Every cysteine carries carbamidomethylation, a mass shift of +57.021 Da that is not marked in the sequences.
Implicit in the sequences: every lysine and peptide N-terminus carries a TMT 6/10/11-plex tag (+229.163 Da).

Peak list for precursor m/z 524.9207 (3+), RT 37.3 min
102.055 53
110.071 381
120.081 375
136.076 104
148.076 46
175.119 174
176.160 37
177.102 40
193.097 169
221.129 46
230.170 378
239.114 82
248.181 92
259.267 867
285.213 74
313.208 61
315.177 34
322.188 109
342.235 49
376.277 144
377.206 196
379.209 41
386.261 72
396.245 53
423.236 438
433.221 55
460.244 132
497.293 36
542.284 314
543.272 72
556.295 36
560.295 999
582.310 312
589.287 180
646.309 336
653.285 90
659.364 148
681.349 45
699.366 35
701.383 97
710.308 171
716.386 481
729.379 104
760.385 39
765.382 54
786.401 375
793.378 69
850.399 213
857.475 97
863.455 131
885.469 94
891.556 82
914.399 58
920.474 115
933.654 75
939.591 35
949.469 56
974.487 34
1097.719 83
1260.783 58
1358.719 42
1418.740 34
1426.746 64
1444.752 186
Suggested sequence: M[Oxidation]M[Oxidation]EGFGVHTFR
Confidence: confident, 99%
PTMs: oxidation on M1 and oxidation on M2
Molecular formula: C66[13C]4H106N17[15N]O19S2
Calculated monoisotopic mass: 1571.7428 Da
Explained intensity: 59%
Cleavages seen: 9 of 10
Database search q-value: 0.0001
Protein: Catalase-2 (katE, P42234)
Residues: 218-228
Neutral mass: 1571.740 Da
Ion assignments: E immonium at 102.055 | H immonium at 110.071 | F immonium at 120.081 | y1 at 175.119 | whole tag at 230.170 | HT internal at 239.114 | y2 at 322.188 | b1 at 377.206 | y3 at 423.236 | b2-CH4SO at 460.244 | y4-H2O at 542.284 | y4-NH3 at 543.272 | y4 at 560.295 | b3-CH4SO at 589.287 | b4-CH4SO at 646.309 | b3 at 653.285 | y5 at 659.364 | y6-NH3 at 699.366 | b4 at 710.308 | y6 at 716.386 | b5-CH4SO at 793.378 | b6-CH4SO at 850.399 | y7 at 863.455 | b6 at 914.399 | y8 at 920.474 | b7-CH4SO at 949.469

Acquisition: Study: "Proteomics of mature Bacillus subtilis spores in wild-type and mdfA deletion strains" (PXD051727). Taxon: Bacillus subtilis PY79. The protease used was trypsin. Data were collected on Orbitrap Fusion.